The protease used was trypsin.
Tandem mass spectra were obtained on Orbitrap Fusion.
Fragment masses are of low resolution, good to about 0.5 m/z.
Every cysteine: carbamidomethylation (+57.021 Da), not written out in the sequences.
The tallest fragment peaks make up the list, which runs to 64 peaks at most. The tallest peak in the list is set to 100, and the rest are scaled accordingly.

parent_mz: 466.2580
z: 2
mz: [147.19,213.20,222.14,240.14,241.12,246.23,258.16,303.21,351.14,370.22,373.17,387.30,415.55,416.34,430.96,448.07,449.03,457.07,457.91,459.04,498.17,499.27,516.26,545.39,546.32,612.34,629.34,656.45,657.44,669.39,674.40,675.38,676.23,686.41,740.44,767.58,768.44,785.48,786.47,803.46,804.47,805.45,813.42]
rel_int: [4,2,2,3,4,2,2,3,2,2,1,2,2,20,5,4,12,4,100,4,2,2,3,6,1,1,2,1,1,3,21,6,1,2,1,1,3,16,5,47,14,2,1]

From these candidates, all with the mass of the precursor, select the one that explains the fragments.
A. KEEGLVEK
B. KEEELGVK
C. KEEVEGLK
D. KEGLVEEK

B
Matching the b and y ions to the spectrum gives 9 for A, 13 for B, 7 for C and 6 for D.

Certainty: 99%
What each peak is: y(1) 147.19, b(2)-H2O 240.14, b(2)-NH3 241.12, y(2) 246.23, y(3) 303.21, y(4) 416.34, b(4)-NH3 499.27, b(4) 516.26, y(5) 545.39, y(5) 13C 546.32, b(5) 629.34, b(6)-NH3 669.39, y(6) 674.40, y(6) 13C 675.38, b(6) 686.41, b(7)-NH3 768.44, b(7) 785.48, y(7) 803.46, y(7) 13C 804.47